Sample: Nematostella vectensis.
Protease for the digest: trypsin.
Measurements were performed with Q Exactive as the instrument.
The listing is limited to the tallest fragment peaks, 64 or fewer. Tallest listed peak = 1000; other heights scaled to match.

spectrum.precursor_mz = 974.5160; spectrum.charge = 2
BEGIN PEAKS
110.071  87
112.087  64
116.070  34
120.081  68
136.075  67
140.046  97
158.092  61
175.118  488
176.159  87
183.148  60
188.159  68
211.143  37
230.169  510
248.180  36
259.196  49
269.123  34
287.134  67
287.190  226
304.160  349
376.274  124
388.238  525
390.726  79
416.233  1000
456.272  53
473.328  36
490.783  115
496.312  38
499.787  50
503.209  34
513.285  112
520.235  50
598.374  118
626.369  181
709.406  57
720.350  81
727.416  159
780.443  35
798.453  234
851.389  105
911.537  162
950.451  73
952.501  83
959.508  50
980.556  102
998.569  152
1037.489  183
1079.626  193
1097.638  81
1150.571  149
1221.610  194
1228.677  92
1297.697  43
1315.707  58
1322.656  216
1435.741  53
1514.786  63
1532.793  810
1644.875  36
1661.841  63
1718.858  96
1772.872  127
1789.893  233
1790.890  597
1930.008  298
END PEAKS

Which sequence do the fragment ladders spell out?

The precursor at m/z 974.5160, charge 2+, has a neutral mass of 1947.017 Da.

Stepping through the y ions from the C-terminus, beginning from water plus a proton (19.018):
y1 175.118: +156.100 = R
y2 304.160: +129.042 = E
y4 520.235: +216.075 = a mass that would fit D + T, or E + S
y6 720.350: +200.115 = a mass that would fit L/I + S, or T + V
y7 851.389: +131.039 = M
y8 950.451: +99.062 = V
y9 1037.489: +87.038 = S
y10 1150.571: +113.082 = L/I
y11 1221.610: +71.039 = A
y12 1322.656: +101.046 = T
y13 1435.741: +113.085 = L/I
y14 1532.793: +97.052 = P
y15 1661.841: +129.048 = E
Remaining mass between the last y ion and MH+: 286.18 = G with the terminal +229.16

Here is the b series, read from the N-terminus and starting from a proton (1.007):
b1 287.190: +286.183 = G with the terminal +229.16
b2 416.233: +129.043 = E
b3 513.285: +97.052 = P
b4 626.369: +113.084 = L/I
b5 727.416: +101.047 = T
b6 798.453: +71.037 = A
b7 911.537: +113.084 = L/I
b8 998.569: +87.032 = S
b9 1097.638: +99.069 = V
b10 1228.677: +131.039 = M
b11 1315.707: +87.030 = S
b? 1644.875: +329.168 = an unread stretch
End of the b ladder to MH+ - H2O: 285.14 = a mass that would fit E + R, or V + W

The complement of y 520.235 lies 113.09 from b 1315.707: L/I

Partial sequence: [TMT6plex]-GEPLTALSVMSL<216.075>ER. L = Leu or Ile.

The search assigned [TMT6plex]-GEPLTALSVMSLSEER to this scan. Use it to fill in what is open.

Gap 216.075 -> SE (216.075)
Calculated mass 1947.019 Da; observed 1947.017 Da.

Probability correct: 99%
Interpreted peaks: Imm-R-NH3 at 112.087, y1-NH3 at 158.092, y1 at 175.118, PL-CO internal at 183.148, PL internal at 211.143, whole tag at 230.169, a1 at 259.196, y2-NH3 at 287.134, b1 at 287.190, y2 at 304.160, a2 at 388.238, b2 at 416.233, PLTAL internal at 496.312, y4-NH3 at 503.209, b3 at 513.285, y4 at 520.235, a4 at 598.374, b4 at 626.369, b5-H2O at 709.406, y6 at 720.350, b5 at 727.416, b6-H2O at 780.443, b6 at 798.453, y7 at 851.389, b7 at 911.537, y8 at 950.451, b8-H2O at 980.556, b8 at 998.569, y9 at 1037.489, b9-H2O at 1079.626, b9 at 1097.638, y10 at 1150.571, y11 at 1221.610, b10 at 1228.677, b11-H2O at 1297.697, b11 at 1315.707, y12 at 1322.656, y13 at 1435.741, y14-H2O at 1514.786, y14 at 1532.793, b14 at 1644.875, y15 at 1661.841